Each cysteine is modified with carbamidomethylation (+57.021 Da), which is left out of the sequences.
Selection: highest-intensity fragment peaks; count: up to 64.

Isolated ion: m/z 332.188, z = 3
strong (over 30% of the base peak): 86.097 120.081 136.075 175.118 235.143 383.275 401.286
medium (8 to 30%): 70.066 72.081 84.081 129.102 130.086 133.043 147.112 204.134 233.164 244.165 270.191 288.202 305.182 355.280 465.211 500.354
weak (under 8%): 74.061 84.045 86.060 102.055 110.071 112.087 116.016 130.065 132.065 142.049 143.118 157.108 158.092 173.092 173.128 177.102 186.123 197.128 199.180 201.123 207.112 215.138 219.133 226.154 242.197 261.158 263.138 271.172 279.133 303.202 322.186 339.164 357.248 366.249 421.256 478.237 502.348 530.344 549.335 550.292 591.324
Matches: {"RLLFCTGK": "50%", "RLIFCTGK": "50%"}
Mass alone cannot separate the I and L versions.
Labelled peaks, taking the likeliest candidate: 74.061 (y1^2), 84.081 (imm K-NH3), 86.097 (imm L/I), 112.087 (imm R-NH3), 120.081 (imm F), 129.102 (y1-H2O), 130.086 (y1-NH3), 133.043 (imm C(cam)), 147.112 (y1), 186.123 (y2-H2O), 204.134 (y2), 233.164 (int LF-CO), 242.197 (a2), 261.158 (int LF), 270.191 (b2), 305.182 (y3), 355.280 (a3), 366.249 (b3-NH3), 383.275 (b3), 465.211 (y4), 502.348 (a4), 530.344 (b4)

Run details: Origin (species): Mus musculus. Sample conditions: genotype: wild type. Digestion was done with trypsin. The fragmentation method was HCD, and the measurements were made on Q Exactive Plus.